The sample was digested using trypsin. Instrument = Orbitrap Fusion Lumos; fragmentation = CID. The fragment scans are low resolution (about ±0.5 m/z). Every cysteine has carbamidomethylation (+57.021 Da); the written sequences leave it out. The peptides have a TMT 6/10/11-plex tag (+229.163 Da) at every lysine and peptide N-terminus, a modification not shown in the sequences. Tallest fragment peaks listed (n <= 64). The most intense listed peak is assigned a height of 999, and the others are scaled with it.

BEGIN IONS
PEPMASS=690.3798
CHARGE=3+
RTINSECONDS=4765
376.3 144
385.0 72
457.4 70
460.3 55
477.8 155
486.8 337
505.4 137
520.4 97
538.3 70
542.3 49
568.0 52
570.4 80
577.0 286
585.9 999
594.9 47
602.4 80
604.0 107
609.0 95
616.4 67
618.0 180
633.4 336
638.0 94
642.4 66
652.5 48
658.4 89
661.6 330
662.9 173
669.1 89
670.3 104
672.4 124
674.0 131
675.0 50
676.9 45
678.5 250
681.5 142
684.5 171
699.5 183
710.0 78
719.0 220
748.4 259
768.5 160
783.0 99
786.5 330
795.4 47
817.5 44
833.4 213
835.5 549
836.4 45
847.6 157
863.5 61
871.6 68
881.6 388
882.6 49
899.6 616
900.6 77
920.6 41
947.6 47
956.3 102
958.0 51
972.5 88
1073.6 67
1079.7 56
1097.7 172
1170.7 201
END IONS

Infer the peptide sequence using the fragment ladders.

A precursor at m/z 690.3798 with charge 3+ means a neutral mass of 2068.118 Da.

y fragments, read from the C-terminus, starting with one water and one proton (19.018):
y1 376.3: +357.3 = K(+229.16)
y2 505.4: +129.1 = E
y3 633.4: +128.0 = Q
y4 748.4: +115.0 = D
y5 835.5: +87.1 = S
y6 972.5: +137.0 = H
y7 1073.6: +101.1 = T
y8 1170.7: +97.1 = P
Step from the last y ion to MH+: 898.4 = a stretch that the mass alone does not identify

Beginning at a proton (1.007), read the b ions from the N-terminus:
b2 457.4: +456.4 = a gap that may be A + R, or L/I + N, or Q + V, after taking off the terminal +229.16 (this step gives no order)
b3 570.4: +113.0 = L/I
b4 699.5: +129.1 = E
b5 786.5: +87.0 = S
b6 899.6: +113.1 = L/I
b8 1097.7: +198.1 = a gap that may be P + T, or V + V (this step gives no order)

These steps get as far as <456.4>LESLPTHSDQEK, leaving the gaps open. Any L could be I.

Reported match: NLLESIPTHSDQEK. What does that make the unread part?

456.4 = (+229.16)-NL (calculated 456.290)
Whole peptide: calculated 2068.121 Da, measured 2068.118.

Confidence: 0.99
Peak annotations: 376.3 y1; 457.4 b2; 486.8 y6^2+; 505.4 y2; 570.4 b3; 577.0 y8-18^2+; 585.9 y8^2+; 609.0 b9-18^2+; 616.4 y3-17; 618.0 b9^2+; 633.4 y3; 642.4 y9^2+; 652.5 b10-18^2+; 661.6 b10^2+; 676.9 y10-18^2+; 681.5 b4-18; 684.5 precursor-18^3+; 699.5 b4; 710.0 b11-18^2+; 719.0 b11^2+; 748.4 y4; 768.5 b5-18; 783.0 b12^2+; 786.5 b5; 817.5 y5-18; 835.5 y5; 836.4 y5 M+1; 847.6 b13^2+; 863.5 y13^2+; 871.6 a6; 881.6 b6-18; 899.6 b6; 900.6 b6 M+1; 972.5 y6; 1073.6 y7; 1079.7 b8-18; 1097.7 b8; 1170.7 y8